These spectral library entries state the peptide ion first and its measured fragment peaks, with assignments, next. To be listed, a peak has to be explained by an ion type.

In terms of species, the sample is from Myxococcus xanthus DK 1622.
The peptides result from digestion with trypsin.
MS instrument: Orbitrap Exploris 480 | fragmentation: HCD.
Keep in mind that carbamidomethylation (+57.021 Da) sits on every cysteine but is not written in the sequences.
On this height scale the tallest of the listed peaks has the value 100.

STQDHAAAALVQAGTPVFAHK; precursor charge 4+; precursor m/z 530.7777
698.398 / 100.00 [y6]
853.381 / 77.29 [b9]
966.464 / 59.13 [b10]
349.703 / 53.71 [y6 2+]
927.505 / 39.31 [y9]
856.470 / 38.33 [y8]
519.281 / 37.38 [y10-H2O 2+]
502.279 / 32.84 [y4]
782.343 / 29.93 [b8]
284.171 / 24.91 [y2]
483.737 / 21.13 [b10 2+]
427.192 / 17.90 [b9 2+]
909.494 / 16.96 [y9-H2O]
711.305 / 14.25 [b7]
1065.538 / 14.04 [b11]
799.443 / 12.94 [y7]
838.457 / 11.22 [y8-H2O]
1038.539 / 11.04 [y10-NH3]
299.172 / 10.81 [internal VQA]
355.209 / 10.53 [y3]
455.249 / 10.53 [y9-H2O 2+]
266.161 / 10.31 [y2-H2O]
601.349 / 10.15 [y5]
640.270 / 9.94 [b6]
528.286 / 9.28 [y10 2+]
533.275 / 8.50 [b11 2+]
874.452 / 8.10 [b18-H2O 2+]
418.189 / 8.04 [b9-H2O 2+]
1055.563 / 7.98 [y10]
400.231 / 7.90 [y7 2+]
948.448 / 7.86 [b10-H2O]
464.261 / 7.81 [y9 2+]
Confidence: 99%

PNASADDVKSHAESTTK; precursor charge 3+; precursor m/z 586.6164
830.890 / 100.00 [y16 2+]
773.875 / 99.02 [y15 2+]
738.351 / 69.46 [y14 2+]
544.298 / 63.04 [y10 2+]
860.423 / 57.79 [y8]
580.944 / 38.46 [precursor-NH3 3+]
694.835 / 34.41 [y13 2+]
988.510 / 34.26 [y9]
283.141 / 33.21 [b3]
671.262 / 21.91 [b7]
773.391 / 17.01 [y7]
822.373 / 16.48 [y16-NH3 2+]
430.716 / 15.53 [y8 2+]
436.234 / 12.84 [y4]
Confidence: 99%

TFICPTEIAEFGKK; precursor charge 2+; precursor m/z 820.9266
1119.604 / 100.00 [y10]
1279.635 / 40.62 [y11]
640.321 / 29.54 [y11 2+]
362.208 / 29.03 [b3]
274.122 / 14.40 [internal IC]
1392.724 / 13.44 [y12]
560.307 / 13.29 [y10 2+]
479.298 / 8.84 [y4]
522.237 / 8.46 [b4]
679.384 / 7.90 [y6]
696.866 / 7.89 [y12 2+]
792.461 / 7.73 [y7]
631.321 / 7.65 [y11-H2O 2+]
631.812 / 6.28 [y11-NH3 2+]
1022.550 / 5.97 [y9]
608.338 / 4.99 [y5]
494.240 / 4.77 [a4]
921.504 / 4.05 [y8]
1101.595 / 3.64 [y10-H2O]
332.231 / 3.40 [y3]
1262.610 / 3.29 [y11-NH3]
344.197 / 2.68 [b3-H2O]
770.390 / 2.44 [y13 2+]
1261.626 / 2.27 [y11-H2O]
Confidence: 90%